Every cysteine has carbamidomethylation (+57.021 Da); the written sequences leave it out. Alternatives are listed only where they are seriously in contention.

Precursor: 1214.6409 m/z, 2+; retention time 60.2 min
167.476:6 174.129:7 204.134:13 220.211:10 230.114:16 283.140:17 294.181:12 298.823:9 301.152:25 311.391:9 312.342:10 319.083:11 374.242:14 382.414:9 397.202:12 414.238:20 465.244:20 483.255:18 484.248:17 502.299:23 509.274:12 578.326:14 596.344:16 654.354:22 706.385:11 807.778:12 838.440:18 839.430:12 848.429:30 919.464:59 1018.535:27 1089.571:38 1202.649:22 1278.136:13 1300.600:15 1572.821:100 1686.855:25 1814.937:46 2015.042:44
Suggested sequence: QTAISIGANPSWLAVANTMGAGIGK
Posterior probability: 99%
Precursor mass error: +3.8 ppm
Backbone bonds with an ion: 14 of 24
Protein: L-lactate permease (HMP0721_1532, E6MHP7)
Order taken from the database: Q1-T2, S5-I6, G7-A8, P10-W12, N17-M19, G20-A21, G22-I23, G24-K25
Interpreted peaks: y2 at 204.134; b2 at 230.114; b3-H2O at 283.140; b3 at 301.152; y4 at 374.242; b4 at 414.238; b5-H2O at 483.255; y6 at 502.299; b6-H2O at 596.344; b9-H2O at 838.440; b9-NH3 at 839.430; y9 at 848.429; y10 at 919.464; y11 at 1018.535; y12 at 1089.571; y13 at 1202.649; y16 at 1572.821; y17 at 1686.855; y19 at 1814.937; y21 at 2015.042

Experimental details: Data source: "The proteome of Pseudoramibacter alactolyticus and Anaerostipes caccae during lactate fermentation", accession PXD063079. Species in the dataset: Anaerostipes caccae and Pseudoramibacter alactolyticus. Sample conditions: material: cells; time: mid-exponential phase. The peptides come from proteins digested with trypsin. How were the spectra acquired? On Q Exactive, using HCD.